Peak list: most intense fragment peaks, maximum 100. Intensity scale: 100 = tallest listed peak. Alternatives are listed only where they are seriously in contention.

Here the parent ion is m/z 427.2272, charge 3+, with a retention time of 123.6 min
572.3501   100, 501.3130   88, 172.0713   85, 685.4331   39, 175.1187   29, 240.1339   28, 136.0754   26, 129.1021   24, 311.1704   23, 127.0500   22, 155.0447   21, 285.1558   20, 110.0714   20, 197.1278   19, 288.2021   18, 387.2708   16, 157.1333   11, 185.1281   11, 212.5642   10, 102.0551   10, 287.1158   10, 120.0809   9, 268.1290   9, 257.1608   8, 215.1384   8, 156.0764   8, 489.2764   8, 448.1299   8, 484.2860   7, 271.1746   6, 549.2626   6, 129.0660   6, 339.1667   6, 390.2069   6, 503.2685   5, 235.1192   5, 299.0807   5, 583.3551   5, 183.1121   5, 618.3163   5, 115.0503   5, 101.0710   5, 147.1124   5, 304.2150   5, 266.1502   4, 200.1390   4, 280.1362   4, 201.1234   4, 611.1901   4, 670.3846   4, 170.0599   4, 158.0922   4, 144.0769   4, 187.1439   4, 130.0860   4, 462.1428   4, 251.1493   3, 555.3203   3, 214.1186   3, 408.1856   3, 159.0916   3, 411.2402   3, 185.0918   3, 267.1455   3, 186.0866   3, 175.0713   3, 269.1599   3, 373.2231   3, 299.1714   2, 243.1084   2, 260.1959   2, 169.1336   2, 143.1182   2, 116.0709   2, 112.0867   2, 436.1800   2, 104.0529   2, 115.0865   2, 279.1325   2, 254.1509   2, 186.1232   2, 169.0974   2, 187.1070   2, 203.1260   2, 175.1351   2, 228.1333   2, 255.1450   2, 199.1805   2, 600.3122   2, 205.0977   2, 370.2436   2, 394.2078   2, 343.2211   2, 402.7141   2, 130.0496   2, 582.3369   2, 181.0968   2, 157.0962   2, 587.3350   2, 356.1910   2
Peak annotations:
y1 +R: 175.1187
y3 +NT: 390.2069
y4 +V: 489.2764
y5 +E: 618.3163
b2 +KA: 200.1390
b3 +A: 271.1746
b5 +YD: 549.2626
y1-NH3: 158.0922
y5-H2O: 600.3122
b2-NH3: 183.1121
b3-NH3: 254.1509
immonium E: 102.0551
immonium R-NH3: 112.0867
immonium Y: 136.0754
Peptide candidates:
* KAAYDIEVNTR (confidence 0.90)
Modifications: none | Elemental formula: C55H90N16O19 | Theoretical neutral mass: 1278.6568 Da | Mass error: +2.3 ppm | Cleavages seen: 7 of 10 | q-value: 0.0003 | Species: Callithrix jacchus | Neutral mass: 1278.660 Da | Order not shown by the fragments: K1-A2, Y4-D5, N9-T10

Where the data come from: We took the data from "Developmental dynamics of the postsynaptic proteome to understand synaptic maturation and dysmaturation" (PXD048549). Organisms in this study: Callithrix jacchus and Mus musculus. Experimental condition: health: normal; time: adult; extract: postsynaptic density fraction. Proteins were cut into peptides with trypsin. Instrument = Q Exactive HF-X; fragmentation = HCD.